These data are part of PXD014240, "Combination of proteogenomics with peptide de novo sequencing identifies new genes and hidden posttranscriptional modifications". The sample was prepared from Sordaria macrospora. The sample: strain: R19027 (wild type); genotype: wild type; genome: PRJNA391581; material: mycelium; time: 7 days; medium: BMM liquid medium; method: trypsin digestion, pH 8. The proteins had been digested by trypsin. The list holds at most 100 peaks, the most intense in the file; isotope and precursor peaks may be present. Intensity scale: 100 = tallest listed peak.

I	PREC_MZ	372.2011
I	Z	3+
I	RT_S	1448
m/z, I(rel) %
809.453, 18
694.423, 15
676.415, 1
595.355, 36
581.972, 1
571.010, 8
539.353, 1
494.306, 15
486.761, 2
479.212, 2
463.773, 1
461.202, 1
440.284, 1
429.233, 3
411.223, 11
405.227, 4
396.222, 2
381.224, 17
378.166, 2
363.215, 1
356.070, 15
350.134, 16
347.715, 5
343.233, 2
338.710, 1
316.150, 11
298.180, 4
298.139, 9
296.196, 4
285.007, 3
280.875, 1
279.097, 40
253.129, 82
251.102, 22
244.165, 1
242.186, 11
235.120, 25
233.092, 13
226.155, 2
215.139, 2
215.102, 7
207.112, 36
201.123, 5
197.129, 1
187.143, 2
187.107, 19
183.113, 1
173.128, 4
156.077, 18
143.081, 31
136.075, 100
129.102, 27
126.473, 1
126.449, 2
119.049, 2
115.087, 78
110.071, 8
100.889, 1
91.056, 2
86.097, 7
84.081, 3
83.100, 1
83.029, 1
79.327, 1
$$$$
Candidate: AAYDVTLKPH
Estimated confidence: 99%
Other contenders: -
Calculated monoisotopic mass: 1113.5819 Da
Explained intensity: 83%
Bond coverage: 8 of 9
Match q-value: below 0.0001
Source protein: Glycolipid transfer protein domain-containing protein (SMACR_01205, A0A8S8ZVZ2)
Position in protein: 135-144
Cleavage: one end was not made by the enzyme
Residues the ladder does not order: none
Fragment matches: 84.081 is imm(K-NH3), 86.097 is imm(L/I), 110.071 is imm(H), 115.087 is a2, 136.075 is imm(Y), 143.081 is b2, 156.077 is y1, 173.128 is internal VT-CO, 183.113 is internal VT-H2O, 187.107 is internal DV-CO, 187.143 is internal TL-CO, 197.129 is internal TL-H2O, 201.123 is internal VT, 215.102 is internal DV, 215.139 is internal TL, 226.155 is internal KP, 235.120 is y2-H2O, 242.186 is internal LK, 251.102 is internal YD-CO, 253.129 is y2, 279.097 is internal YD, 298.139 is internal DVT-H2O, 298.180 is y5^2, 316.150 is internal DVT, 338.710 is y6-H2O^2, 343.233 is internal TLK, 347.715 is y6^2, 350.134 is internal AYD, 363.215 is y3-H2O, 378.166 is internal YDV, 381.224 is y3, 396.222 is y7-H2O^2, 405.227 is y7^2, 429.233 is internal DVTL, 440.284 is internal TLKP, 479.212 is internal YDVT, 486.761 is y8^2, 494.306 is y4, 595.355 is y5, 676.415 is y6-H2O, 694.423 is y6, 809.453 is y7